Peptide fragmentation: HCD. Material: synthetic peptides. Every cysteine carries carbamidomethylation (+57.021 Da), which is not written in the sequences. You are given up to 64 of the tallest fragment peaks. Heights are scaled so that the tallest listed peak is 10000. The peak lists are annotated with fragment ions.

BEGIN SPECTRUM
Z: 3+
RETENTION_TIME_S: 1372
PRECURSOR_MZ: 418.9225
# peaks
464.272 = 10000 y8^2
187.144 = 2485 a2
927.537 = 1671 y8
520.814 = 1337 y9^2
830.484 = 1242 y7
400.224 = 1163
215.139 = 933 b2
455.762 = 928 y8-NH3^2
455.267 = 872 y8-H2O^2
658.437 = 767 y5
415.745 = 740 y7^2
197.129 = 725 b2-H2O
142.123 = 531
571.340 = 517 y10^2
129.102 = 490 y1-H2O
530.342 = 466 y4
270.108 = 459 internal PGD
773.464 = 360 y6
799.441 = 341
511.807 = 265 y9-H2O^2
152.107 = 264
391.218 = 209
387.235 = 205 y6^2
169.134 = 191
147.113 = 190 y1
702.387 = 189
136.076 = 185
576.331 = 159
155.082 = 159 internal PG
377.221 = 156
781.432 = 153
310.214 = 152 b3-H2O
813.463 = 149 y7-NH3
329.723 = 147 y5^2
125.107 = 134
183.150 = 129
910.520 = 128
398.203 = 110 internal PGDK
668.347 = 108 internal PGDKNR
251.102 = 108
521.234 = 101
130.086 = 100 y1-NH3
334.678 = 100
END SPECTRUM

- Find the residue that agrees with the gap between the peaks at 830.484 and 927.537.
  The gap comes to 97.053. The residue that fits is proline (P), residue mass 97.053.

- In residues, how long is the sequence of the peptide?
  11 residues long.

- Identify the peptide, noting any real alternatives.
  LTLPGDKNRLK
Posterior probability: 0.99

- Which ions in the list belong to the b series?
  b2.